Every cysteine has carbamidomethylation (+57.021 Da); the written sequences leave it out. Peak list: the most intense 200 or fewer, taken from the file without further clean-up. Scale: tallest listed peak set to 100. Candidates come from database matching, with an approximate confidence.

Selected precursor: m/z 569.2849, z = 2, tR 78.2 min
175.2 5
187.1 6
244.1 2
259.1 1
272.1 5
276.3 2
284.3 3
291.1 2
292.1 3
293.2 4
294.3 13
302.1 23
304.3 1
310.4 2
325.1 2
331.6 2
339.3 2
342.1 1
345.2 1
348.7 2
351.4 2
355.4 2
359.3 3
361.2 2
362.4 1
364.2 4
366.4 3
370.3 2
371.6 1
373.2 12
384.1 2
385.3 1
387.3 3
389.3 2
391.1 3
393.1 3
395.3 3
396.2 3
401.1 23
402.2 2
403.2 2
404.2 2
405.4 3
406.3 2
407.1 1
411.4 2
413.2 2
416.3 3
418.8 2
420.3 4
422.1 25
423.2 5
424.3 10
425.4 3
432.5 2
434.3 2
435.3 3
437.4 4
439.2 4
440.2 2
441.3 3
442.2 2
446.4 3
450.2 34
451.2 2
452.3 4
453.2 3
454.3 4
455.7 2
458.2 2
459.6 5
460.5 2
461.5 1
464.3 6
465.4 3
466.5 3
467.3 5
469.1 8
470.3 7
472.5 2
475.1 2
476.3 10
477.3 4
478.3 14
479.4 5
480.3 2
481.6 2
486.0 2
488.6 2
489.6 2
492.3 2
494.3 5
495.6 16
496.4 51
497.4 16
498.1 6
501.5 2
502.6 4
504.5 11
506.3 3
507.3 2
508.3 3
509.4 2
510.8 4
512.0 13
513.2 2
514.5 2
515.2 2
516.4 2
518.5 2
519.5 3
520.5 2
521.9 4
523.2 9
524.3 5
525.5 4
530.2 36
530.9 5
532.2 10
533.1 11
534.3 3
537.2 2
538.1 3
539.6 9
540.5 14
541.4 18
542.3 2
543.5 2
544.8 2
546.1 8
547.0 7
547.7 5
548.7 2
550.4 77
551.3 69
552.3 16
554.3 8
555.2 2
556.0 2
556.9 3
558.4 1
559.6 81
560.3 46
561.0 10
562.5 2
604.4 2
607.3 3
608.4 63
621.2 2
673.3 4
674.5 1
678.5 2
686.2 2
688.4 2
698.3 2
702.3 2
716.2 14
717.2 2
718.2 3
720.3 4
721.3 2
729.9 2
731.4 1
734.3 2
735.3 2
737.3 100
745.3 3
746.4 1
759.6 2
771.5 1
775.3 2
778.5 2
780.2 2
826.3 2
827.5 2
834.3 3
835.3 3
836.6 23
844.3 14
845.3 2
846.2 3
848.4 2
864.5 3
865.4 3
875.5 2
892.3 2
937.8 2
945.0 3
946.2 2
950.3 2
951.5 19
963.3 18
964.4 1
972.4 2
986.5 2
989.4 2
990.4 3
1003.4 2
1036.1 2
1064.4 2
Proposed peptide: DADVEWQLR[Label:13C(6)] - 99%
Elemental formula: C43[13C]6H74N14O17
Mass error: -0.5 ppm
Matched intensity: 33%
Protein: U3 small nucleolar ribonucleoprotein protein IMP4 (IMP4, P53941)
Organism: Saccharomyces cerevisiae
Observed mass: 1136.555 Da
Peak annotations:
- y2, 294.3
- y3, 422.1
- y4, 608.4
- y5, 737.3
- y6, 836.6
- y7, 951.5
- y7++, 476.3
- y8++, 512.0
- b2, 187.1
- b3, 302.1
- b4, 401.1
- b5, 530.2
- b6, 716.2
- b7, 844.3
- a4, 373.2
- p-H2O++, 560.3
- b4 M+1, 402.2
- y3 M+1, 423.2
- b6 M+1, 717.2
- b7 M+1, 845.3

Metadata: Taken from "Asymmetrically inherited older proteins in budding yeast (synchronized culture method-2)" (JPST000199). Source species: Saccharomyces cerevisiae. The study seeks yeast proteins whose older copies are preferentially retained by mother cells at division, which may contribute to replicative aging. Virgin G1 cells were grown through one synchronized cycle while newly synthesized proteins were labelled with stable-isotope amino acids; mother and daughter cells were then separated and their proteomes analysed in three datasets, each fractionated. Recorded for this sample: run type: fraction series; material: mother cells; time: one synchronized cell cycle from virgin G1 cells; fraction: 1. Proteins were proteolysed with trypsin. For these measurements the instrument was LTQ Orbitrap. Expect fragment mass errors of up to 0.5 m/z.